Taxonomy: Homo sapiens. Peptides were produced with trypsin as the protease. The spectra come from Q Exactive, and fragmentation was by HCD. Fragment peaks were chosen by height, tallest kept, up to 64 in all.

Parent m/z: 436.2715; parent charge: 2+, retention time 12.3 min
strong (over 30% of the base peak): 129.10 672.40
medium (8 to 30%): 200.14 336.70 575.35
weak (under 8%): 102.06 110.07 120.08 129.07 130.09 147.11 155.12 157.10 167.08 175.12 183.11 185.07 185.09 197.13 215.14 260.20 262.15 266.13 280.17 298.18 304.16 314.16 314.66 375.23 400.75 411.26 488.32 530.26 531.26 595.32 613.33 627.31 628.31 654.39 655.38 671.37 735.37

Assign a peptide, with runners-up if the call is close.
AKPSLLSR
How sure: 0.99
Could also be: none

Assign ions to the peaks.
[(175.12, "y1+"), (262.15, "y2+"), (375.23, "y3+"), (488.32, "y4+"), (575.35, "y5+"), (672.40, "y6+"), (336.70, "y6++"), (400.75, "y7++"), (200.14, "b2+"), (654.39, "y6-H2O+"), (655.38, "y6-NH3+"), (183.11, "b2-NH3+"), (280.17, "b3-NH3+"), (157.10, "internal-PS-CO"), (167.08, "internal-PS-H2O"), (185.09, "internal-PS"), (298.18, "internal-PSL"), (411.26, "internal-PSLL")]

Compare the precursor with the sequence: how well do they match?
m/z calculated: 436.2716. Resulting error: -0.3 ppm.

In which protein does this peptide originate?
Perilipin-1 (PLIN1, O60240), residues 214 to 221.

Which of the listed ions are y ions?
y1, y2, y3, y4, y5, y6 and y7.

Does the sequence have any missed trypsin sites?
It has none.